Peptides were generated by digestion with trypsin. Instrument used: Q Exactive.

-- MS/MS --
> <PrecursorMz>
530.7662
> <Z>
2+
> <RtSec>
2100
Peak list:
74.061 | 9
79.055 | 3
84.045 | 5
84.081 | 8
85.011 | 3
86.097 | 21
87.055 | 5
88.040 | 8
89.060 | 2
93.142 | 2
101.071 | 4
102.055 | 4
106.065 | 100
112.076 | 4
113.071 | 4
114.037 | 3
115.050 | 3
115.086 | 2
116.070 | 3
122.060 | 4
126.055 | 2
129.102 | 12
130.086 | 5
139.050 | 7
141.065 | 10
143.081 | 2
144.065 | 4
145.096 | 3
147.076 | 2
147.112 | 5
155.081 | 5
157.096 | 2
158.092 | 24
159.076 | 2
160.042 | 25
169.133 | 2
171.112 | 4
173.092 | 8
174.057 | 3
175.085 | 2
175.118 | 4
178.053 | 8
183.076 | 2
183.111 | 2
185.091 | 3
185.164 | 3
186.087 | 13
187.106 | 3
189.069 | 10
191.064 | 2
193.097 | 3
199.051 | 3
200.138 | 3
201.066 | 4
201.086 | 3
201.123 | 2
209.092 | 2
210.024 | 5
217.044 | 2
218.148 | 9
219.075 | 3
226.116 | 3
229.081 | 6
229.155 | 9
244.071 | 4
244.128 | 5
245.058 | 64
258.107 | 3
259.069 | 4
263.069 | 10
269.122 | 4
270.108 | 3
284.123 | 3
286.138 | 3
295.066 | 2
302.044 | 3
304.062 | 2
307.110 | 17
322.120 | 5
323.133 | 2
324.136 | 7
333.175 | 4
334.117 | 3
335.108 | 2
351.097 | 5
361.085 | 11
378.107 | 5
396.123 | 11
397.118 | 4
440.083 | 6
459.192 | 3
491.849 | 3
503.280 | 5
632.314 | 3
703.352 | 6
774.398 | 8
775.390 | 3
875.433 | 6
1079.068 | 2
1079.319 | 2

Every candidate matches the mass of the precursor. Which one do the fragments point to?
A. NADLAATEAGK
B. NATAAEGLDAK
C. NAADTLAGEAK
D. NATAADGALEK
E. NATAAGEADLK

NATAAEGLDAK, listed as B. b and y ions matched: 3 for A, 9 for B, 4 for C, 6 for D and 6 for E.

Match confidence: confident
Assigned peaks:
74.061	imm T
84.045	imm E-H2O
84.081	imm K-NH3
86.097	imm L/I
87.055	a1
88.040	imm D
102.055	imm E
129.102	y1-H2O
130.086	y1-NH3
147.112	y1
158.092	a2
186.087	b2
200.138	y2-H2O
201.123	y2-NH3
218.148	y2
269.122	b3-H2O
270.108	b3-NH3
333.175	y3
503.280	y5
632.314	y6
703.352	y7
774.398	y8
875.433	y9